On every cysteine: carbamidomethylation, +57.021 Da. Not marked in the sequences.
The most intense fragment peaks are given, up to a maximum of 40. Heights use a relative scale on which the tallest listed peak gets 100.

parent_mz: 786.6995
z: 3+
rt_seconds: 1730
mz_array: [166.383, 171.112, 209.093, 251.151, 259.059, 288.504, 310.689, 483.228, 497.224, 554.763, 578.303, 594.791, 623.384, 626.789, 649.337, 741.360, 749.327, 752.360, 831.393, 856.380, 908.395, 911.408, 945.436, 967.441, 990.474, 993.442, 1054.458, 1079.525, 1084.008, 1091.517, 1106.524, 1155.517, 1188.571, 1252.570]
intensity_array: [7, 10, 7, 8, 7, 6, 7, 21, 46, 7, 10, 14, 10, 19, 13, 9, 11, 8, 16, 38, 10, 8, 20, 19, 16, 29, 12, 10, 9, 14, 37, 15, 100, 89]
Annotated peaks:
- y6, 649.337
- y9 +GNM[Oxidation], 967.441
- y10 +S, 1054.458
- y11 +T, 1155.517
- y12 +P, 1252.570
- y12++, 626.789
- b7, 741.360
- b8 +D, 856.380
- b9 +H, 993.442
- b9++, 497.224
- b10 +L, 1106.524
- y10-CH4SO, 990.474
- y11-CH4SO, 1091.517
- y12-CH4SO, 1188.571
- y12-CH4SO++, 594.791
- HL internal, 251.151
Assignment: KASAGYYDHLPTSGNM[Oxidation]AGQAFR, probable, 90%
PTMs: oxidation on M16 | Chemical formula: C102H152N30O33S | Error: -3.9 ppm | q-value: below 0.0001 | From protein: Fumarate hydratase class I (Fjoh_0881, A5FLK6) | Protein's organism: Flavobacterium johnsoniae | Observed mass: 2357.077 Da

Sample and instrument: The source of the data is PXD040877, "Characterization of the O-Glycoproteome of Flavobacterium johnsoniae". Source organism: Flavobacterium johnsoniae UW101. Sample details: strain: UW101; extract: SDS-PAGE gel bands, trypsin digest. enzyme=trypsin. Which instrument? Orbitrap Fusion Lumos.